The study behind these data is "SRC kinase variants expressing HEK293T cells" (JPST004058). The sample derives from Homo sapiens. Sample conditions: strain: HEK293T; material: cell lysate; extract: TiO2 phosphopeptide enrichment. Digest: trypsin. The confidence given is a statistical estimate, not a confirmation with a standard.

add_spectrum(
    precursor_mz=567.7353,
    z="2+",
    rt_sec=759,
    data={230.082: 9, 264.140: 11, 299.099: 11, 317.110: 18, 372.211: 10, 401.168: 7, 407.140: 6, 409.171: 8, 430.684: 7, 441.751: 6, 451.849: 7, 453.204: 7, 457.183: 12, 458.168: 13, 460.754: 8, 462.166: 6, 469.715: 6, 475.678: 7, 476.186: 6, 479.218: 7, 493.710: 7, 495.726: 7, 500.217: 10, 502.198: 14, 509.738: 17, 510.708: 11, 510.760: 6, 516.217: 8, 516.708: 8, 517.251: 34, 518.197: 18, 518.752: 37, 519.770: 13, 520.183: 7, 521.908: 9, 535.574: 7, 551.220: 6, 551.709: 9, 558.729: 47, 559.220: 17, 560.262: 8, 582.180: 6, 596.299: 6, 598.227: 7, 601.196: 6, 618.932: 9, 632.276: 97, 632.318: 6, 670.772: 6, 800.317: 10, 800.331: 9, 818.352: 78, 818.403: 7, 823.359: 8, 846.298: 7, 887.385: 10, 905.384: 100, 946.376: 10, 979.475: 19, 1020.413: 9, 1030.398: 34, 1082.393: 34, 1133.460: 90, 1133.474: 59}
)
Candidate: NDSWDNNNR (firm, 99%)
Chemical formula: C44H63N17O19
Calculated monoisotopic mass: 1133.4486 Da
Error: +6.5 ppm
Matched intensity: 46%
Cleavages seen: 6 of 8
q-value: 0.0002
Source protein: Trinucleotide repeat-containing gene 6B protein (TNRC6B, Q9UPQ9)
Protein positions: 470-478
Taxon: Homo sapiens
Neutral mass: 1133.456 Da
Order taken from the database: N8-R9
Identified fragments: 517.251 (y(4)+), 632.276 (y(5)+), 818.352 (y(6)+), 905.384 (y(7)+), 453.204 (y(7)++), 1020.413 (y(8)+), 510.708 (y(8)++), 230.082 (b(2)+), 317.110 (b(3)+), 846.298 (b(7)+), 500.217 (y(4)-NH3+), 800.331 (y(6)-H2O+), 401.168 (y(6)-NH3++), 887.385 (y(7)-H2O+), 502.198 (y(8)-NH3++), 299.099 (b(3)-H2O+), 601.196 (b(5)-NH3+), 558.729 (precursor-H2O++), 559.220 (precursor-NH3++)